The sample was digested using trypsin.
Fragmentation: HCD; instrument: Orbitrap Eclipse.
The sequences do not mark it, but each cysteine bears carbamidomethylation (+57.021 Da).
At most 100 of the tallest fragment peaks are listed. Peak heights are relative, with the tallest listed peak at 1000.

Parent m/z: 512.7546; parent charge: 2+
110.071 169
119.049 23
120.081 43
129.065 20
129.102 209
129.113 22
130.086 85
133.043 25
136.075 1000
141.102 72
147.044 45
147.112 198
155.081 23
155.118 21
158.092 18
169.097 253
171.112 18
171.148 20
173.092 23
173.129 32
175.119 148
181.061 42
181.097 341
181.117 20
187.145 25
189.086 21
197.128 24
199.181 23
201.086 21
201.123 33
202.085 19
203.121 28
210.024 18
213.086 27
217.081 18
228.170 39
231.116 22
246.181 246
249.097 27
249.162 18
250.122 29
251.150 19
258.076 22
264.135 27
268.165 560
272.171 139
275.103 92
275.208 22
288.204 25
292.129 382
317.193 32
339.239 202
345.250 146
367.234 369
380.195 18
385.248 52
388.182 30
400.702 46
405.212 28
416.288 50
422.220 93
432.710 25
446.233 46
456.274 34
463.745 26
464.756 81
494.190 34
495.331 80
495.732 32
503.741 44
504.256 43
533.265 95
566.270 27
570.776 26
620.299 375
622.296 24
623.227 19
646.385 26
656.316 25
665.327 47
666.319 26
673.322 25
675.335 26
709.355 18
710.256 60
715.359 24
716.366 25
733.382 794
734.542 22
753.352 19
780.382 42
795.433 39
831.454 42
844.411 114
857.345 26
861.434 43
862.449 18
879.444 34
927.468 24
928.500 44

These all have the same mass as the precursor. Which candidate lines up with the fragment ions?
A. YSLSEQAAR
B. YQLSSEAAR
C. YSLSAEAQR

Option B, YQLSSEAAR.

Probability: 0.99
What each peak is:
y1 175.12
y3 317.19
y4 446.23
y5 533.27
y6 620.30
y7 733.38
y8 861.43
b2 292.13
b3 405.21
y1-NH3 158.09
y8-NH3 844.41
y8-H2O++ 422.22
b2-NH3 275.10
b3-NH3 388.18
a2 264.14
imm R 129.11
imm Y 136.08